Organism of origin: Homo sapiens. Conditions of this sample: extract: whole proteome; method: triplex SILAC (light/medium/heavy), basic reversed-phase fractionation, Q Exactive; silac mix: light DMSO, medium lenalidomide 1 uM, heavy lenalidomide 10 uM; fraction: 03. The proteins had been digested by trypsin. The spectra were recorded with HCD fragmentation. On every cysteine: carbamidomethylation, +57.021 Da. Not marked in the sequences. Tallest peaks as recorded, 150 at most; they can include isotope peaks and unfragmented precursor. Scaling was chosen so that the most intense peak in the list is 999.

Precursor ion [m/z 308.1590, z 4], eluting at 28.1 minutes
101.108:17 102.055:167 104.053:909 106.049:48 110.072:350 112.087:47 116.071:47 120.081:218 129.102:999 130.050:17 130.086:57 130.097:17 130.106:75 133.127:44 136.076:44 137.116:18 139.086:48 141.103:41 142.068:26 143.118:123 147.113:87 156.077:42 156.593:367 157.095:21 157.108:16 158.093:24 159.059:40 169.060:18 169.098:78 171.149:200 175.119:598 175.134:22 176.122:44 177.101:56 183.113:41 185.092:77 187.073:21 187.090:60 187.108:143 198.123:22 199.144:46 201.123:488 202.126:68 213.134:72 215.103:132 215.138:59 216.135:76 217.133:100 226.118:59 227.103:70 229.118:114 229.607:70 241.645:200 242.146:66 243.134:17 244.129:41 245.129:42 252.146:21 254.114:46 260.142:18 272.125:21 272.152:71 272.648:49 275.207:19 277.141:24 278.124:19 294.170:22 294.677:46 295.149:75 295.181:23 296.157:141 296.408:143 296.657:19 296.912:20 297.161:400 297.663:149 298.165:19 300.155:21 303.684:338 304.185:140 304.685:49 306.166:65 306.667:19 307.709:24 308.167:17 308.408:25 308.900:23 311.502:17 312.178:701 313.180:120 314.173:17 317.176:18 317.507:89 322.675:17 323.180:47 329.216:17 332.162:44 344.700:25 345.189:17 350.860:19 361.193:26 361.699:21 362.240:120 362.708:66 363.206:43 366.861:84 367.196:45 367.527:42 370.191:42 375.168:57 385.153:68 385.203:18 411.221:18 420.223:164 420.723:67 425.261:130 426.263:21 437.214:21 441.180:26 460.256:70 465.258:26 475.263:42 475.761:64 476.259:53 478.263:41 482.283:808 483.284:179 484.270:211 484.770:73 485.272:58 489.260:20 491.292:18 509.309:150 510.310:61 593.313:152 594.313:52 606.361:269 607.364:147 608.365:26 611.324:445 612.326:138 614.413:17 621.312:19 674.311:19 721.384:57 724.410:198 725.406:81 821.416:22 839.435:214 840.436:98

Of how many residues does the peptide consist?
10 residues long.

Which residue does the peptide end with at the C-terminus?
Arginine, i.e. R.

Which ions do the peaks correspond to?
{"175.119": "y1", "312.178": "y2", "156.593": "y2^2", "425.261": "y3", "213.134": "y3^2", "482.283": "y4", "241.645": "y4^2", "611.324": "y5", "306.166": "y5^2", "724.410": "y6", "362.708": "y6^2", "839.435": "y7", "420.223": "y7^2", "484.270": "y8^2", "323.180": "y8^3", "366.861": "y9^3", "157.108": "y1-H2O", "158.093": "y1-NH3", "295.149": "y2-NH3", "465.258": "y4-NH3", "593.313": "y5-H2O", "297.161": "y5-H2O^2", "821.416": "y7-H2O", "411.221": "y7-H2O^2", "475.263": "y8-H2O^2", "475.761": "y8-NH3^2", "187.090": "b3-H2O^2", "169.060": "internal-EG-H2O", "187.073": "internal-EG", "201.123": "internal-DL-CO", "215.138": "internal-LE-CO", "216.135": "internal-KD-CO", "229.118": "internal-DL", "243.134": "internal-LE", "244.129": "internal-KD", "260.142": "internal-MK", "300.155": "internal-LEG", "375.168": "internal-MKD", "437.214": "internal-EGLH", "101.108": "imm(K)", "102.055": "imm(E)", "104.053": "imm(M)", "110.072": "imm(H)", "112.087": "imm(R-NH3)", "157.095": "y2^2 M+1", "176.122": "y1 M+1", "202.126": "internal-DL-CO M+1", "242.146": "y4^2 M+1", "297.663": "y5-H2O^2 M+1", "298.165": "y5-H2O^2 M+2", "306.667": "y5^2 M+1", "313.180": "y2 M+1", "363.206": "y6^2 M+1", "367.196": "y9^3 M+1", "367.527": "y9^3 M+2", "420.723": "y7^2 M+1", "426.263": "y3 M+1", "476.259": "y8-NH3^2 M+1", "483.284": "y4 M+1", "484.770": "y8^2 M+1", "485.272": "y8^2 M+2", "594.313": "y5-H2O M+1", "612.326": "y5 M+1", "840.436": "y7 M+1"}

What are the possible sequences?
* MMKDLEGLHR (99%)

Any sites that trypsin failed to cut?
1, namely after K3.

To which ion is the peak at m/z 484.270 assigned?
What appears at m/z 484.270 is y8^2, namely the last 8 residues (KDLEGLHR), charge 2+.